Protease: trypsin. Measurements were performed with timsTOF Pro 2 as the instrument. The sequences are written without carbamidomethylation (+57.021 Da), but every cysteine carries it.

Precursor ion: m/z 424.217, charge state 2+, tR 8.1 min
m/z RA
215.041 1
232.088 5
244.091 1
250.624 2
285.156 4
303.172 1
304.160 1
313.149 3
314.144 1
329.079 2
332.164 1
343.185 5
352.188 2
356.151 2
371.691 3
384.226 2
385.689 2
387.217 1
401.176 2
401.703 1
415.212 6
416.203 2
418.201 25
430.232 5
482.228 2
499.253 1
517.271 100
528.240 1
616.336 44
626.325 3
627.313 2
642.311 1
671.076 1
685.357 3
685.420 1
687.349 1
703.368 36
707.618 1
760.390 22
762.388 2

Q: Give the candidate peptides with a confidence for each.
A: SGSVVNER
Match probability: 99%

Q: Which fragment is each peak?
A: 232.088 = b3, 244.091 = int. NE, 250.624 = y4-NH3++, 304.160 = y2, 313.149 = b4-H2O, 343.185 = y6-H2O++, 352.188 = y6++, 371.691 = y7-H2O++, 401.176 = y3-NH3, 415.212 = p-H2O++, 418.201 = y3, 430.232 = b5, 499.253 = y4-H2O, 517.271 = y4, 616.336 = y5, 685.357 = y6-H2O, 703.368 = y6, 760.390 = y7

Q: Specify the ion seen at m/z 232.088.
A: What appears at m/z 232.088 is b3, namely the first 3 residues (SGS), charge 1+.

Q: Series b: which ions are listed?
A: b3 and b5.

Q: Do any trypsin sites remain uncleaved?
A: None.